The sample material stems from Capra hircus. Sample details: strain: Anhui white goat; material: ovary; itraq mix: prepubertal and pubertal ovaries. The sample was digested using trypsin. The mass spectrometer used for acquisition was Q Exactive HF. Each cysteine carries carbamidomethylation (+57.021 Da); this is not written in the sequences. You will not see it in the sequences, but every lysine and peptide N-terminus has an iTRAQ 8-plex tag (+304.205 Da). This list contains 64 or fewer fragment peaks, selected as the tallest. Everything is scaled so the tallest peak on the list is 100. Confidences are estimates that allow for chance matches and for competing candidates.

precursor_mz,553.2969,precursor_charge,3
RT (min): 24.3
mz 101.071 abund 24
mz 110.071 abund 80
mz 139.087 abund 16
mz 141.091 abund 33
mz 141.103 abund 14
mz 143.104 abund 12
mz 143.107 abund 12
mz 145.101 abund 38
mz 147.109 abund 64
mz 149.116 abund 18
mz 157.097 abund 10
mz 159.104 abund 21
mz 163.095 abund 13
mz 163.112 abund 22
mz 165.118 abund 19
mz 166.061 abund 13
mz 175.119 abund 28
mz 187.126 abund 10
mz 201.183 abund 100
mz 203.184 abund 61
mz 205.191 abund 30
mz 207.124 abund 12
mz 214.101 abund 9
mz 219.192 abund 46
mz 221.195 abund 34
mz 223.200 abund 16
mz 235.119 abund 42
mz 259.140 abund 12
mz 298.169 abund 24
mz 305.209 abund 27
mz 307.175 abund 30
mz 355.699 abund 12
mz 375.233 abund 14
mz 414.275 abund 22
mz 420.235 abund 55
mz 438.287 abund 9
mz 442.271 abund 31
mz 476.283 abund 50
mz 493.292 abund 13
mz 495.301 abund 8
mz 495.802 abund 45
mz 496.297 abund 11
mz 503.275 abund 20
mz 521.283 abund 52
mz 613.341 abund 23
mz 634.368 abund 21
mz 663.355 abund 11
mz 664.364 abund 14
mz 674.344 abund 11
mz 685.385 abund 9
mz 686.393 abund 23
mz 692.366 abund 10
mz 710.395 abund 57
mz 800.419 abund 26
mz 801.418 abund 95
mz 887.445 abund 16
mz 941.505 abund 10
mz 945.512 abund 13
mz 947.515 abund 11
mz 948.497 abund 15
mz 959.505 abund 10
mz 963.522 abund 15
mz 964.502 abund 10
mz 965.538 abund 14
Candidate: DTIQADPHTVTR
Confidence in the match: very strong
Monoisotopic mass: 1656.8738 Da | Error: -3.0 ppm
Explained peaks: y1 175.12, y3 375.23, y4 476.28, y5 613.34, y5(2+) 307.18, y6 710.40, y6(2+) 355.70, b1 420.24, b2 521.28, b3 634.37, b6 948.50, y2-NH3 259.14, y5-H2O(2+) 298.17, b2-H2O 503.28, a2 493.29, Imm-Q 101.07, Imm-H 110.07